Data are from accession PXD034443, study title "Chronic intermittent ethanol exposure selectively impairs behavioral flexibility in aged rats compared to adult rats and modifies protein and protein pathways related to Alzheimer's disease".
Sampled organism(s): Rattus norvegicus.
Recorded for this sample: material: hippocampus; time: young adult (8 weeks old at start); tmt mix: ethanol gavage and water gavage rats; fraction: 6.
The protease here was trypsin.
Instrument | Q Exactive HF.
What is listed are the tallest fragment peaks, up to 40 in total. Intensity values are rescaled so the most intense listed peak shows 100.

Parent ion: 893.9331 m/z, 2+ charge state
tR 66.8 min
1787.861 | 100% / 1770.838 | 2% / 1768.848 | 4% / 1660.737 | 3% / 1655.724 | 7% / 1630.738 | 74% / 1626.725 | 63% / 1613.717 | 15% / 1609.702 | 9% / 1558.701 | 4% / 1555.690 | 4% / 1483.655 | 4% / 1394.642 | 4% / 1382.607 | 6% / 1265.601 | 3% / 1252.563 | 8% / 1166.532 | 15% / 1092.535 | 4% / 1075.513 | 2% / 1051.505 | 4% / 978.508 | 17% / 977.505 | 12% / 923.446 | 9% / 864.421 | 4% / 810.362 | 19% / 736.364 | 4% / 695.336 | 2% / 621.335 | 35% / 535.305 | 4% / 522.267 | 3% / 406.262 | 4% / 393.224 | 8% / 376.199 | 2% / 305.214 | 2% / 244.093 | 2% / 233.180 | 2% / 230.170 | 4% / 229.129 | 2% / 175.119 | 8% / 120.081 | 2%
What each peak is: 175.12 is y_1 +R | 393.22 is y_3 +FA | 522.27 is y_4 +E | 621.34 is y_5 +V | 736.36 is y_6 +D | 864.42 is y_7 +Q | 977.51 is y_8 +I | 1092.54 is y_9 +D | 1252.56 is y_10 +C(+57.02) | 406.26 is b_1 +(+304.21)-T | 535.31 is b_2 +E | 695.34 is b_3 +C(+57.02) | 810.36 is b_4 +D | 923.45 is b_5 +I | 1051.51 is b_6 +Q | 1166.53 is b_7 +D | 1265.60 is b_8 +V | 1394.64 is b_9 +E | 229.13 is y_2-NH3 | 376.20 is y_3-NH3 | 1075.51 is y_9-NH3 | 120.08 is imm F | 305.21 is cleaved tag
Call: (+304.21)-TEC(+57.02)DIQDVEFAR
Estimated confidence: 99%
Mods: a TMTpro tag on the N-terminus and carbamidomethylation on C3
Molecular formula: C69[13C]7H120N18[15N]2O27S
Calculated mass: 1785.8528 Da
Explained intensity: 33%
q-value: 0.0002
Neutral mass: 1785.852 Da